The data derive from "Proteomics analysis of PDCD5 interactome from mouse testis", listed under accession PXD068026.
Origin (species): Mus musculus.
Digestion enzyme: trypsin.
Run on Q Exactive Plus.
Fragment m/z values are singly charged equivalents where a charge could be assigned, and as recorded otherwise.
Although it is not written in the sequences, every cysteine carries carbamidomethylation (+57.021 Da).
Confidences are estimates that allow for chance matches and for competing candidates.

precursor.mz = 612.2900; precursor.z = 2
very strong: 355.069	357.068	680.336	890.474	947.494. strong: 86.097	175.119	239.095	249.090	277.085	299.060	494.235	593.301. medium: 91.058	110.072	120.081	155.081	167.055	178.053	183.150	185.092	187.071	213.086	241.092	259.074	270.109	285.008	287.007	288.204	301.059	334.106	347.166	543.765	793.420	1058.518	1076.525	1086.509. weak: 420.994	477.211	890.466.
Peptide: M(+15.99)EGPLSVFGDR, firm, 99%
Molecular formula: C52H82N14O18S; Theoretical neutral mass: 1222.5652 Da; Precursor error: +0.2 ppm; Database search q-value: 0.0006; Organism: Mus musculus; Precursor neutral mass: 1222.565 Da
What each peak is:
imm(L/I) 86.097
imm(F) 120.081
GP internal 155.081
y_1 175.119
EG internal 187.071
b_2-CH4SO 213.086
a_2 249.090
b_2-H2O 259.074
b_3-CH4SO 270.109
b_2 277.085
b_3 334.106
y_3 347.166
y_4-NH3 477.211
y_4 494.235
y_5 593.301
y_6 680.336
y_7 793.420
y_8 890.474
y_9 947.494
y_10-H2O 1058.518